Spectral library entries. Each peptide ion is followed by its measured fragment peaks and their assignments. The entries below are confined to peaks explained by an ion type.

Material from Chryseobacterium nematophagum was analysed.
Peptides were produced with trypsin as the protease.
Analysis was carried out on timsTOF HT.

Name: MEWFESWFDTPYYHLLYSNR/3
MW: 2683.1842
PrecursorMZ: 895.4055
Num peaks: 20
447.172 97 b3
539.263 64 y4
566.243 61 a4
594.232 66 b4
723.281 114 b5
810.314 72 b6
844.910 140 y13++
889.719 55 p-NH3+++
937.944 95 y14++
978.384 62 b7-H2O
1073.484 73 b16++
1325.669 161 y10
1426.713 185 y11
1541.742 109 y12
1874.884 177 y14
1961.921 346 y15
2238.031 403 y17
2406.090 78 y18-H2O
2424.114 999 y18
2553.165 59 y19
Probability: 99%